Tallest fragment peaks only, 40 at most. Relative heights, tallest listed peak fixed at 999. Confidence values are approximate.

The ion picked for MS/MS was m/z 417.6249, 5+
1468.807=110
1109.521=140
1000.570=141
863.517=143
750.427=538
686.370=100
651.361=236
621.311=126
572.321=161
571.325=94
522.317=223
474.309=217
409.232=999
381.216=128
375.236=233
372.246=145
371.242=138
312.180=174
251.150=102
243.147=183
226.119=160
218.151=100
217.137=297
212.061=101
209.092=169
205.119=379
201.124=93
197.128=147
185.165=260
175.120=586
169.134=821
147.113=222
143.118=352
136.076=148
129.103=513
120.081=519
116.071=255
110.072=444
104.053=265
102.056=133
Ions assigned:
* 175.120 = y(1) +R
* 312.180 = y(2) +H
* 409.232 = y(3) +P
* 205.119 = y(3)^2
* 522.317 = y(4) +L
* 651.361 = y(5) +E
* 750.427 = y(6) +V
* 863.517 = y(7) +I
* 1000.570 = y(8) +H
* 572.321 = y(9)^2 +E[Methyl]
* 686.370 = y(11)^2 +VE
* 1468.807 = y(12) +P
* 217.137 = a(2)
* 169.134 = internal-PV-28
* 197.128 = internal-PV
* 243.147 = internal-NK
* 251.150 = internal-HI
* 102.056 = imm E
* 104.053 = imm M
* 110.072 = imm H
Candidate: LMNKEPVEE[Methyl]HIVELPHR (80%); LMNKEPVE[Methyl]EHIVELPHR (5%)
Protein: Catabolite control protein A (ccpA, P25144) | Measured neutral mass: 2083.088 Da

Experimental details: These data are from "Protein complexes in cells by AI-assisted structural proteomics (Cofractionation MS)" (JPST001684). The sample comes from Bacillus subtilis subsp. subtilis str. 168. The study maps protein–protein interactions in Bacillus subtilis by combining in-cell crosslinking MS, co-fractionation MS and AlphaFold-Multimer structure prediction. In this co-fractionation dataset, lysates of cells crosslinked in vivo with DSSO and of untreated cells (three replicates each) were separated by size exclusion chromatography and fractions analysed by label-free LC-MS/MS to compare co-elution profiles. The sample: strain: 168. The protease used was trypsin. Instrument of acquisition: Q Exactive.